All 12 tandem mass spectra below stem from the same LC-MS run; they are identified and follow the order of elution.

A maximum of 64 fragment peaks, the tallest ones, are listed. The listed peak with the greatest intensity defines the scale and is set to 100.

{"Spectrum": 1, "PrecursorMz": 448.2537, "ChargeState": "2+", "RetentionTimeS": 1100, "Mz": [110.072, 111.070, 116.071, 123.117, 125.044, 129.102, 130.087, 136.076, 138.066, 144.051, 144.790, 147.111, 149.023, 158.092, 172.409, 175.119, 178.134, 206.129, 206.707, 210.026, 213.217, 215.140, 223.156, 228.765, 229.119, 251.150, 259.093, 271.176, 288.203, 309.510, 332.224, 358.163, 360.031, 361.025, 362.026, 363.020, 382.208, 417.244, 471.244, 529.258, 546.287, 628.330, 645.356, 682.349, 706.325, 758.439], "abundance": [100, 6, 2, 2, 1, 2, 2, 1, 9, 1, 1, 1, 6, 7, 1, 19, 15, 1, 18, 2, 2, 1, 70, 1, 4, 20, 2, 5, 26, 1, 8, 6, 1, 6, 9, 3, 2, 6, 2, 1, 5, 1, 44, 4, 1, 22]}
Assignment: HIVEELR
Assignment confidence: secure, 99%
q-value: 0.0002 | Residues whose order the peaks leave open: none
Fragment matches:
y1	175.119
y2	288.203
y3	417.244
y4	546.287
y5	645.356
y6	758.439
b2	251.150
y1-NH3	158.092
y2-NH3	271.176
y4-NH3	529.258
y5-NH3	628.330
a2	223.156
internal VE	229.119
internal EE	259.093
internal VEE	358.163
internal IVEE	471.244
Imm-H	110.072

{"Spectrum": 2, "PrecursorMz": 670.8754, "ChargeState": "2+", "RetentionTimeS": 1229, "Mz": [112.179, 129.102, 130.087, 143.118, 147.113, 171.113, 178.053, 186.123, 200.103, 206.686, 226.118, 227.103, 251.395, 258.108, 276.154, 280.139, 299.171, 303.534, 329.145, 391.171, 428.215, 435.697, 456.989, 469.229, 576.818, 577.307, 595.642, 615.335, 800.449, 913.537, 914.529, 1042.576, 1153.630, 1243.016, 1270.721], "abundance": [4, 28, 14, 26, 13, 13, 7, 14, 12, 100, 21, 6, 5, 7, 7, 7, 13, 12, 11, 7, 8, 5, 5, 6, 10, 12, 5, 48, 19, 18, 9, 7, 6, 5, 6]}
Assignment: VAQELGKPELEK
Assignment confidence: secure, 99%
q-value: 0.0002 | Residues whose order the peaks leave open: V1-A2, G6-K7, P8-L10
Fragment matches:
y1	147.113
y2	276.154
y5	615.335
y7	800.449
y8	913.537
y9	1042.576
b2	171.113
b3	299.171
b4	428.215
y1-H2O	129.102
y1-NH3	130.087
y10-H2O^2	576.818
y10-NH3^2	577.307
a2	143.118
internal GK	186.123
internal AQ	200.103
internal PE	227.103
internal QE	258.108
internal AQE	329.145
internal PELE	469.229

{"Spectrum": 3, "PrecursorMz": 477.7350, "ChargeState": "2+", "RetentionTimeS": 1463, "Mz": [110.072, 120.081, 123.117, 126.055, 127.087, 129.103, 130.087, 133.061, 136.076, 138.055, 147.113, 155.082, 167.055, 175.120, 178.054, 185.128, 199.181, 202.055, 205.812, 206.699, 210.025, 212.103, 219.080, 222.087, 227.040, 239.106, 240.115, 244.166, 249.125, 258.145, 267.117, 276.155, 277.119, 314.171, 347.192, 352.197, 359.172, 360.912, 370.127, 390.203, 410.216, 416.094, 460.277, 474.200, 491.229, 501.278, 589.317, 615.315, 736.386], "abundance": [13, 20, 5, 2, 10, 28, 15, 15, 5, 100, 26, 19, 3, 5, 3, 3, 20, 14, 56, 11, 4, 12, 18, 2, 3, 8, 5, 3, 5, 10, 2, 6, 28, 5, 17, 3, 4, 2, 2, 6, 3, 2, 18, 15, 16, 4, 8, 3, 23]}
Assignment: AM(ox)FEIAEK
Assignment confidence: secure, 99%
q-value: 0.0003 | Residues whose order the peaks leave open: A1-M2
Fragment matches:
y1	147.113
y2	276.155
y3	347.192
y4	460.277
y5	589.317
y6	736.386
b2	219.080
y1-H2O	129.103
y1-NH3	130.087
y2-H2O	258.145
b2-CH4SO	155.082
b6-CH4SO	615.315
internal EIA	314.171
internal FEI	390.203
Imm-F	120.081

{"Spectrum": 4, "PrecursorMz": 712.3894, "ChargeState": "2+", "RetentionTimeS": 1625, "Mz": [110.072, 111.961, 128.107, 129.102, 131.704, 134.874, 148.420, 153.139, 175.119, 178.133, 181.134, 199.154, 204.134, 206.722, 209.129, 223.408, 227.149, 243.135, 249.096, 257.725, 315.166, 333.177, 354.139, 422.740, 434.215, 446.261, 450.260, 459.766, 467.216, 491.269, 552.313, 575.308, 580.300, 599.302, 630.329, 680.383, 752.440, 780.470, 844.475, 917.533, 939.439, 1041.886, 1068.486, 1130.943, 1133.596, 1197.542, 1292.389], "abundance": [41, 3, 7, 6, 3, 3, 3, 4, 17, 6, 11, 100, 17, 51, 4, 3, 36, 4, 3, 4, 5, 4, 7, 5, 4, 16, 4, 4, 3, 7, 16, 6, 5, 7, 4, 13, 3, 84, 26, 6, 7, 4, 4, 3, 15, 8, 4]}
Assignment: IISEHPM(ox)ALQLR
Assignment confidence: probable, 90%
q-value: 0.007 | Residues whose order the peaks leave open: S3-E4, P6-L11
Fragment matches:
y1	175.119
y7	844.475
y7^2	422.740
y8^2	491.269
y10^2	599.302
b5	580.300
y7-CH4SO	780.470
y8-CH4SO	917.533
a5	552.313
Imm-H	110.072

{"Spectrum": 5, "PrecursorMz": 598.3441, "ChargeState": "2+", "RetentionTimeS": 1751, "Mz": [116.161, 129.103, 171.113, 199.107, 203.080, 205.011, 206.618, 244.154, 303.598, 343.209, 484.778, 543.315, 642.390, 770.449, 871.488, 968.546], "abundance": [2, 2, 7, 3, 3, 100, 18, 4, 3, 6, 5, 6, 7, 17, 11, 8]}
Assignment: AGVPTGAVSIPAR
Assignment confidence: secure, 99%
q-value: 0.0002 | Residues whose order the peaks leave open: A1-V3, G6-A7, S9-I10, P11-R13
Fragment matches:
y3	343.209
y5	543.315
y6	642.390
y8	770.449
y9	871.488
y10	968.546
y10^2	484.778

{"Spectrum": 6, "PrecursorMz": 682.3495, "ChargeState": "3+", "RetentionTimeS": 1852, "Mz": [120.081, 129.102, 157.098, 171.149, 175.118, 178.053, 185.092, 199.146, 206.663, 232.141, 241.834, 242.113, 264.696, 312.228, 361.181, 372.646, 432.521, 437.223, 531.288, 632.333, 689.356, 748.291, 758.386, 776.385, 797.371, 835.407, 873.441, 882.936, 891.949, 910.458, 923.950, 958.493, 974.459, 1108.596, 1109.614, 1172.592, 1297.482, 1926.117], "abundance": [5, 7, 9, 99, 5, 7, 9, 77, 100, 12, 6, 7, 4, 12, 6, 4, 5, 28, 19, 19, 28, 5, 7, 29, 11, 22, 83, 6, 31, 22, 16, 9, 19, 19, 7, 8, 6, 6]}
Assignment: VVLIM(ox)RDDVDPSGTGLEGR
Assignment confidence: secure, 99%
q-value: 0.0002 | Residues whose order the peaks leave open: I4-D8, V9-D10, G15-L16
Fragment matches:
y1	175.118
y2	232.141
y3	361.181
y5	531.288
y6	632.333
y7	689.356
y8	776.385
y9	873.441
y9^2	437.223
y17^2	923.950
b2	199.146
b3	312.228
b8	958.493
b10	1172.592
y8-H2O	758.386
y17-CH4SO^2	891.949
b10-CH4SO	1108.596
a2	171.149
internal PS-CO	157.098
internal PS	185.092
internal PSG	242.113

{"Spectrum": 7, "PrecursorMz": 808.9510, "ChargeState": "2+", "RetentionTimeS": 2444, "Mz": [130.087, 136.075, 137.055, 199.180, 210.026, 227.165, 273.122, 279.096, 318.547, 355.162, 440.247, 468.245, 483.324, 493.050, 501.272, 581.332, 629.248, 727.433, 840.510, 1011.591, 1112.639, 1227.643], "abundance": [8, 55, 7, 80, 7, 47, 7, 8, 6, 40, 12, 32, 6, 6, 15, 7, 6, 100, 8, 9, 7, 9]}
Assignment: LLYDTGNIPEQIIK
Assignment confidence: probable, 90%
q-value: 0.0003 | Residues whose order the peaks leave open: L1-Y3, G6-N7, P9-K14
Fragment matches:
y6	727.433
y7	840.510
y9	1011.591
y10	1112.639
y11	1227.643
y1-NH3	130.087
y4-H2O	483.324
a2	199.180
internal YD	279.096
internal PEQ	355.162
internal IPEQ	468.245
Imm-Y	136.075

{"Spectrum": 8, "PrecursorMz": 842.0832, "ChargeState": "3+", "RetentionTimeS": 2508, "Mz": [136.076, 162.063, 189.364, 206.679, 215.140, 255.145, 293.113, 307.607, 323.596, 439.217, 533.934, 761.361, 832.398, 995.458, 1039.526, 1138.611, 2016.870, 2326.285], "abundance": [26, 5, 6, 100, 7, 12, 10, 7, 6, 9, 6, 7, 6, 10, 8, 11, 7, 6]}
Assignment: ELVEKEDPVVYEVYAVEQEEK
Assignment confidence: probable, 90%
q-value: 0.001 | Residues whose order the peaks leave open: E1-V9, V10-V13, V16-K21
Fragment matches:
y6	761.361
y7	832.398
y8	995.458
b9	1039.526
a2	215.140
Imm-Y	136.076

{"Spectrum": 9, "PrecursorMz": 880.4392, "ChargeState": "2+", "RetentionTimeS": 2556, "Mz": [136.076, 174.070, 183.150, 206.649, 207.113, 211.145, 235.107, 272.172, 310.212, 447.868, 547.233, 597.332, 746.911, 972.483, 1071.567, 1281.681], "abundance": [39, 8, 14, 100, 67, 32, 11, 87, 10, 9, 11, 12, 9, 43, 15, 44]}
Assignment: AYEDPLVNFNPVEPR
Assignment confidence: probable, 90%
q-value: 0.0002 | Residues whose order the peaks leave open: A1-Y2, E3-D4, P5-L6, N8-N10, P11-E13, P14-R15
Fragment matches:
y2	272.172
y5	597.332
y8	972.483
y9	1071.567
y11	1281.681
b2	235.107
a2	207.113
internal PL-CO	183.150
internal PL	211.145
internal PLV	310.212
Imm-Y	136.076

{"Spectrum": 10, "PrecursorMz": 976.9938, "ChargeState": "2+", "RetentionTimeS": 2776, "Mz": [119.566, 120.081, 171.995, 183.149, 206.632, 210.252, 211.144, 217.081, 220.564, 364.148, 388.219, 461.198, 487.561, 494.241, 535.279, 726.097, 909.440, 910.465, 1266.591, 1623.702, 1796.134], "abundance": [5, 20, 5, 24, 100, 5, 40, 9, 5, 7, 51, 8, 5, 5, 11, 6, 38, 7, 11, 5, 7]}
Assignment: SEFPLIGSGGVPNYFPSGK
Assignment confidence: probable, 90%
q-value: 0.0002 | Residues whose order the peaks leave open: S1-E2, G7-V11, P12-Y14, P16-K19
Fragment matches:
y4	388.219
y5	535.279
y8	909.440
y13	1266.591
b2	217.081
b3	364.148
b4	461.198
internal PL-CO	183.149
internal PL	211.144
Imm-F	120.081

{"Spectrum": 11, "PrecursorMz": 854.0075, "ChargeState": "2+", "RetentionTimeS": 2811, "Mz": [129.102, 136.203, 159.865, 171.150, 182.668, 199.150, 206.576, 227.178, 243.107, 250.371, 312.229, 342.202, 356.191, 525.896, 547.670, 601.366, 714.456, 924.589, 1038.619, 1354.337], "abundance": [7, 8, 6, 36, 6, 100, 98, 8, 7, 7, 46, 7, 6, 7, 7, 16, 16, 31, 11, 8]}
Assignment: VVLIDENPILGGQLVK
Assignment confidence: probable, 90%
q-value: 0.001 | Residues whose order the peaks leave open: V1-L3, I4-E6, P8-I9, G11-K16
Fragment matches:
y6	601.366
y7	714.456
y9	924.589
y10	1038.619
b3	312.229
y1-H2O	129.102
a2	171.150
internal GGQ	243.107
internal LID	342.202
internal LGGQ	356.191

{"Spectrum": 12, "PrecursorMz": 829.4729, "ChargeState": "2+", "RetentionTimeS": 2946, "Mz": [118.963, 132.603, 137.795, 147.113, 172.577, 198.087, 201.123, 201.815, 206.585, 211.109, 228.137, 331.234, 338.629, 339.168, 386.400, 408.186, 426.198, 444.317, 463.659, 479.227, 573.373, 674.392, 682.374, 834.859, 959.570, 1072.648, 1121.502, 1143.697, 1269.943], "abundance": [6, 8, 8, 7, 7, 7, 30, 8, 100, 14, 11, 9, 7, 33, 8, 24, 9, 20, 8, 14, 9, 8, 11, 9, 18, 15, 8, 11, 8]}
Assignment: EVQSAAITALTEIAIK
Assignment confidence: probable, 90%
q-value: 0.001 | Residues whose order the peaks leave open: E1-A5, T8-E12, A14-I15
Fragment matches:
y1	147.113
y3	331.234
y4	444.317
y9	959.570
y10	1072.648
y11	1143.697
b2-H2O	211.109
b3-H2O	339.168
b4-H2O	426.198
a2	201.123

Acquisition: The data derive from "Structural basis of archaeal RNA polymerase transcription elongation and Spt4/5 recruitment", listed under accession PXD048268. Material from Pyrococcus furiosus was analysed. Structure-function study of archaeal RNA polymerase and Spt4/5 in Pyrococcus furiosus. Affinity purification-mass spectrometry compared His-tagged RNA polymerase (rpoD-tagged strain) pulldowns with a His-tag-only control strain to identify interacting proteins, four replicates each. His-tag pulldown on MagneHis beads from lysed cells, acetone precipitation, SDS-PAGE with 23 gel slices, in-gel trypsin digestion, C18 nanoLC, Q Exactive HF DDA Top30; Mascot-merged results per lane. Conditions of this sample: strain: HisOnly; material: His-tag affinity eluate from cell lysate; genotype: plasmid expressing 6xHis-tag only; treatment: pulldown bait: His-tag only (control); time: 12 hours growth; medium: half-strength SME with yeast extract, peptone, pyruvate; setting: 95 °C, anaerobic. Proteolysis: trypsin. What were the spectra measured on? Q Exactive HF.